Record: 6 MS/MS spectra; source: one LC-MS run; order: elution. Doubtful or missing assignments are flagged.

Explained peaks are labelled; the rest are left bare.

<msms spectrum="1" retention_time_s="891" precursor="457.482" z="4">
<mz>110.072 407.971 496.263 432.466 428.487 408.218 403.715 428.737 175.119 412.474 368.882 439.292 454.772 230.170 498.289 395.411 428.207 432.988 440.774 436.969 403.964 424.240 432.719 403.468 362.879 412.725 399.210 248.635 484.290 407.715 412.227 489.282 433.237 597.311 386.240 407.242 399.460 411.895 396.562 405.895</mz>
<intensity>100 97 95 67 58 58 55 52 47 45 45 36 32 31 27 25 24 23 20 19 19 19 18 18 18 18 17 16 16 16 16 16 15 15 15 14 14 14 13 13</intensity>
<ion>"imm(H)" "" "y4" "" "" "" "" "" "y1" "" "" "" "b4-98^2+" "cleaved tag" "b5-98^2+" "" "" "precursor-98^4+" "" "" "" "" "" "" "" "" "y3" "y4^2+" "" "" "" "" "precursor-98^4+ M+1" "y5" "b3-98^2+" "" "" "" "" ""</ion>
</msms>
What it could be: {"[TMT6plex]-DK[TMT6plex]S[Phospho]HSHTPSHR": "90%", "[TMT6plex]-DK[TMT6plex]SHS[Phospho]HTPSHR": "10%"}
The site of the modification is ambiguous.
Theoretical neutral mass: 1825.8990 Da | Share of listed intensity explained: 34% | Cleavages seen: 4 of 10 | From protein: Serine/arginine repetitive matrix protein 2 (Srrm2, Q8BTI8) | Species: Mus musculus | Residues the ladder does not order: D1-H6, S9-H10

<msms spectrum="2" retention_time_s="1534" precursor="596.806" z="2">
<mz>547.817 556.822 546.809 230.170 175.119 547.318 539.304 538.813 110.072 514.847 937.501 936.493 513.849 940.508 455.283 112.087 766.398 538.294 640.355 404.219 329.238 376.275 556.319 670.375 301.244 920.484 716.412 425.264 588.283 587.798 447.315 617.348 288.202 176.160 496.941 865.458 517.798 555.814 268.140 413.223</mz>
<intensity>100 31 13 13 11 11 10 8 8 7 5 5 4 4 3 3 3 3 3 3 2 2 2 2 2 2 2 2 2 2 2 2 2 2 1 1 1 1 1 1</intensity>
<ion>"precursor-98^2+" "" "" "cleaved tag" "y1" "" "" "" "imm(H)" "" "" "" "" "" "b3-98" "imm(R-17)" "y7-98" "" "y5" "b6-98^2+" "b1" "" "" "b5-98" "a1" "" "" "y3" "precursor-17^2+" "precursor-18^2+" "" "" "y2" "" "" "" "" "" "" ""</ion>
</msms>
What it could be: {"[TMT6plex]-VGS[Phospho]SQHLR": "95%"}
Theoretical neutral mass: 1191.5964 Da | Share of listed intensity explained: 57% | Cleavages seen: 5 of 7 | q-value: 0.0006 | From protein: Predicted gene 7694 (Gm7694, J3QNH8) | Species: Mus musculus | Residues the ladder does not order: G2-S3, S4-Q5

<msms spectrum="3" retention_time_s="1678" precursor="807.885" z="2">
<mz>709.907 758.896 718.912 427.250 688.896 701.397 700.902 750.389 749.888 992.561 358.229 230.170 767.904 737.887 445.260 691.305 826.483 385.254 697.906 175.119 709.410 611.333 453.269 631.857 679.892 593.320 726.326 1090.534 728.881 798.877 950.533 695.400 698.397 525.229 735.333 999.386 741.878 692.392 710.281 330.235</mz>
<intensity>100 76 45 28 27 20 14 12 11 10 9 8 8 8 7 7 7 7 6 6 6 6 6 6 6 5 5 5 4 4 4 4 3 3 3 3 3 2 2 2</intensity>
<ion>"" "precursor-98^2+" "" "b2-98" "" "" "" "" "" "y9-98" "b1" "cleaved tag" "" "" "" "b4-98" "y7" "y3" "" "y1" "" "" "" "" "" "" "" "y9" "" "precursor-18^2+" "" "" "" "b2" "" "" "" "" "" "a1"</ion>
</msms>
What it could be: {"[TMT6plex]-QS[Phospho]PS[Phospho]PSTRPIR": "60%", "[TMT6plex]-QS[Phospho]PSPS[Phospho]TRPIR": "25%", "[TMT6plex]-QS[Phospho]PSPST[Phospho]RPIR": "10%"}
The site of the modification is ambiguous.
From protein: Serine/arginine repetitive matrix protein 1 (Srrm1, Q52KI8) | Species: Mus musculus

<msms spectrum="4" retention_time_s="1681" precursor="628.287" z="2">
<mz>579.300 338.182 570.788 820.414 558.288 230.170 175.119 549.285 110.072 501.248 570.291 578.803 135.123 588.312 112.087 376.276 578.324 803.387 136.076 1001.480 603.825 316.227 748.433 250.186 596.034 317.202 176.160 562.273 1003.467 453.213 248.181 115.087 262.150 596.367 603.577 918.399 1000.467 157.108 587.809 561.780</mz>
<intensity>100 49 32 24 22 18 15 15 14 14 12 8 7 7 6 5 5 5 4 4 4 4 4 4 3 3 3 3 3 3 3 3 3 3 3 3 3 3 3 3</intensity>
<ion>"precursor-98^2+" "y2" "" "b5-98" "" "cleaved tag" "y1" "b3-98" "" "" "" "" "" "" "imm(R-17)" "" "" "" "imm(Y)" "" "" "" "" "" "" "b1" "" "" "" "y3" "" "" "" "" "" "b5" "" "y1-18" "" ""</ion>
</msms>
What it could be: {"[TMT6plex]-SYS[Phospho]RDYR": "95%"}
Theoretical neutral mass: 1254.5597 Da | Share of listed intensity explained: 56% | Cleavages seen: 4 of 6 | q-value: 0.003 | From protein: Transformer-2 protein homolog beta (Tra2b, P62996) | Species: Mus musculus | Residues the ladder does not order: Y2-R4

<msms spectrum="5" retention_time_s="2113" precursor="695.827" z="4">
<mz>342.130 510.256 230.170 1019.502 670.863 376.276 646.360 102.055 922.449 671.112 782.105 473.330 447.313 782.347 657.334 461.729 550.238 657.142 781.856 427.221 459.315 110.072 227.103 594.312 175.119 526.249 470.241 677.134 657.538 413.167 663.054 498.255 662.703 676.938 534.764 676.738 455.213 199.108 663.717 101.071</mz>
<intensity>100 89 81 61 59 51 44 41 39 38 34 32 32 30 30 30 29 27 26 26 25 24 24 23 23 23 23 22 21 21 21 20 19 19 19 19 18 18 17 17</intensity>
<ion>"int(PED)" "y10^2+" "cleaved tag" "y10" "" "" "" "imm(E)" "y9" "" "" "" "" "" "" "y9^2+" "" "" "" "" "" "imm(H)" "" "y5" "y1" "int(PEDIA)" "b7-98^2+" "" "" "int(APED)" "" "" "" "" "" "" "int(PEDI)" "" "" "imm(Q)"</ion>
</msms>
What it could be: {"[TMT6plex]-HS[Phospho]LSSESQAPEDIAPPGSSPHANR": "25%", "[TMT6plex]-HSLS[Phospho]SESQAPEDIAPPGSSPHANR": "15%", "[TMT6plex]-HSLSS[Phospho]ESQAPEDIAPPGSSPHANR": "10%", "[TMT6plex]-HSLSSES[Phospho]QAPEDIAPPGSSPHANR": "5%"}
The site of the modification is ambiguous.

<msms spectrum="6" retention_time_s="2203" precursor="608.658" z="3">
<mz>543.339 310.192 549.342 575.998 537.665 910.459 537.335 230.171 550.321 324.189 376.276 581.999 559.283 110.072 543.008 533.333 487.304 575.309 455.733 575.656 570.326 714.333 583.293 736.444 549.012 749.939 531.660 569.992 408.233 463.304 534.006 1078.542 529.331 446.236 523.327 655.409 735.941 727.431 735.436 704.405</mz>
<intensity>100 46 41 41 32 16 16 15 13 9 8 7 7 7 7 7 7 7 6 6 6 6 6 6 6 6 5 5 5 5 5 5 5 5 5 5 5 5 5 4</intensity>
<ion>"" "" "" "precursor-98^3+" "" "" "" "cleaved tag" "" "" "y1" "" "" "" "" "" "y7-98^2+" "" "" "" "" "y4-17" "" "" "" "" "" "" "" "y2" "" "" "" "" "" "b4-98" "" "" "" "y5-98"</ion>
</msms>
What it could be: {"[TMT6plex]-RLSS[Phospho]LRAS[Phospho]TSK[TMT6plex]": "35%", "[TMT6plex]-RLSS[Phospho]LRAST[Phospho]SK[TMT6plex]": "30%", "[TMT6plex]-RLS[Phospho]SLRAS[Phospho]TSK[TMT6plex]": "10%", "[TMT6plex]-RLS[Phospho]SLRAST[Phospho]SK[TMT6plex]": "10%"}
The site of the modification is ambiguous.

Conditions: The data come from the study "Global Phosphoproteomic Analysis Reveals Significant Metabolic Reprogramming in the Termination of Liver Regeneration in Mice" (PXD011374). The sample under study is from Mus musculus. Sample conditions: material: liver; extract: phosphopeptides (IMAC enrichment). Cleavage enzyme: trypsin. Precursors were fragmented using HCD; instrument: Q Exactive Plus.